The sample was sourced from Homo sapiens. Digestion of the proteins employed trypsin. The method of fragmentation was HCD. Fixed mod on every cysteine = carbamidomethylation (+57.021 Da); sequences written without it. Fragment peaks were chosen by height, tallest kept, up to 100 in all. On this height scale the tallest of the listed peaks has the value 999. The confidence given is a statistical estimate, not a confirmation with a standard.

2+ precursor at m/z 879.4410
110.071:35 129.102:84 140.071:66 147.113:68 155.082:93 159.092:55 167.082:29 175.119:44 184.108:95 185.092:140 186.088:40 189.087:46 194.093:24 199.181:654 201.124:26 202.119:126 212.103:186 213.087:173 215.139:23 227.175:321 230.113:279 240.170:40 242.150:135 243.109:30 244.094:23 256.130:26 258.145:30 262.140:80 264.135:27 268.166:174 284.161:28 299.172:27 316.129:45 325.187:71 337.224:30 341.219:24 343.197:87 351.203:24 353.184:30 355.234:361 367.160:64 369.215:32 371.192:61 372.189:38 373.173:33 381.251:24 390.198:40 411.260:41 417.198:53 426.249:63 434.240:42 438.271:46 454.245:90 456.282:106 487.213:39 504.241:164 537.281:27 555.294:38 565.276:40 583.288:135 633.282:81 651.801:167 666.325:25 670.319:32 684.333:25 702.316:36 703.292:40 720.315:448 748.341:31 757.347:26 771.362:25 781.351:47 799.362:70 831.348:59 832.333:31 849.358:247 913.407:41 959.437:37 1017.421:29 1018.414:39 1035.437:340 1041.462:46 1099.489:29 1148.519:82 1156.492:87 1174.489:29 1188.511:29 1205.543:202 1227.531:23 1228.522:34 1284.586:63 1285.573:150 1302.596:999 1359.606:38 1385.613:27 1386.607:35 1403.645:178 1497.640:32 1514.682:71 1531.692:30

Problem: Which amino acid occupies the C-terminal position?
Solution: It is lysine (K).

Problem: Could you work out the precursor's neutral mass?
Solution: Using (m/z − 1.00728) × 2, the mass is 1756.867 Da.

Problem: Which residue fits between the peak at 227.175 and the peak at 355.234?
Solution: The distance between the peaks is 128.059, which fits the residue mass of glutamine (Q), 128.059.

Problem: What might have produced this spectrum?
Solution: IIQTPGLWESENQN[Deamidated]K
Chance of being right: 0.98
Other contenders: none

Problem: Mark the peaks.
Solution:
y11+: 1302.60
a2+: 199.18
y6+: 720.32
b3+: 355.23
y8+: 1035.44
b2+: 227.18
int. QT: 230.11
y7+: 849.36
y10+: 1205.54
int. QT-H2O: 212.10
y12+: 1403.65
int. PGL: 268.17
y11++: 651.80
y4+: 504.24
y11-NH3+: 1285.57
int. IQ: 242.15
int. PGLWE: 583.29
int. QT-CO: 202.12
b4+: 456.28
int. PG: 155.08
int. PGLW: 454.25
int. IQT: 343.20
y1-H2O+: 129.10
y9+: 1148.52
y5+: 633.28
y2+: 262.14
int. IQT-H2O: 325.19
y13-NH3+: 1514.68
y1+: 147.11
y11-H2O+: 1284.59
y7-H2O+: 831.35
Imm-W: 159.09
b4-H2O+: 438.27
int. WE: 316.13
y3+: 390.20
y6-NH3+: 703.29
y4-NH3+: 487.21
y8-NH3+: 1018.41
y3-H2O+: 372.19
y12-NH3+: 1386.61
y3-NH3+: 373.17
int. TPGL: 369.22
int. PGLWES: 670.32
y7-NH3+: 832.33
b3-H2O+: 337.22
int. NQ: 243.11
y13+: 1531.69
y10-NH3+: 1188.51
y8-H2O+: 1017.42
y13-H2O++: 757.35
int. TPG: 256.13
int. EN: 244.09